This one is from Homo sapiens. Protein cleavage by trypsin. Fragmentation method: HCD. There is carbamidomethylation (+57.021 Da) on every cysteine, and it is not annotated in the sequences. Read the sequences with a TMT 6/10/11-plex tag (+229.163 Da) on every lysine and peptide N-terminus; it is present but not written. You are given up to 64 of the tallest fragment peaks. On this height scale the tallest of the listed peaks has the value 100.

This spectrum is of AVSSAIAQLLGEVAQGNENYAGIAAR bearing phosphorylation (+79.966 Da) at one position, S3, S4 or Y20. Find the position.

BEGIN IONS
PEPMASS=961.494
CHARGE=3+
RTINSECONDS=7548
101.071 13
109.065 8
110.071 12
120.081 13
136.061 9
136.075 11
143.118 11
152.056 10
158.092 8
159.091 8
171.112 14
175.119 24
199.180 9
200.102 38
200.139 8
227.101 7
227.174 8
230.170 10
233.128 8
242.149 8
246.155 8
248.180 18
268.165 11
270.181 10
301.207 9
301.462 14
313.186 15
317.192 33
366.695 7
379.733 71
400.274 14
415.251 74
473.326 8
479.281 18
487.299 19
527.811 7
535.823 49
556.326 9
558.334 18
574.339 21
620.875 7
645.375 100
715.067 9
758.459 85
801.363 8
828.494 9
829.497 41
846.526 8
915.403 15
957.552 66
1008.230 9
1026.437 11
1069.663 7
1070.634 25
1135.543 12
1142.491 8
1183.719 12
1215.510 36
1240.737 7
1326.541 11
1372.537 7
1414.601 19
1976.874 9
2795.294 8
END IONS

b5 at 645.375, b6 at 758.459 and b8 at 957.552 will fit Y20 but will not fit S4. The fragment evidence, b5 at 645.375, b6 at 758.459 and b8 at 957.552, agrees with Y20 but not with S3. The position is Y20, as in AVSSAIAQLLGEVAQGNENY[Phospho]AGIAAR.

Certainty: confident, 99%
Annotated peaks: 101.071 [imm(Q)], 136.075 [imm(Y)], 143.118 [int LG-CO], 158.092 [y1-NH3], 171.112 [int LG], 175.119 [y1], 199.180 [int LL-CO], 200.102 [int AQ], 227.174 [int LL], 230.170 [whole tag], 242.149 [int QL], 246.155 [y2], 301.207 [b1], 313.186 [int IAQ], 317.192 [y3], 400.274 [b2], 556.326 [b4-H2O], 558.334 [y6], 574.339 [b4], 645.375 [b5], 758.459 [b6], 801.363 [y7], 829.497 [b7], 915.403 [y8], 957.552 [b8], 1026.437 [y9-H2O], 1070.634 [b9], 1183.719 [b10], 1215.510 [y11], 1240.737 [b11], 1326.541 [y12-NH3], 1414.601 [y13]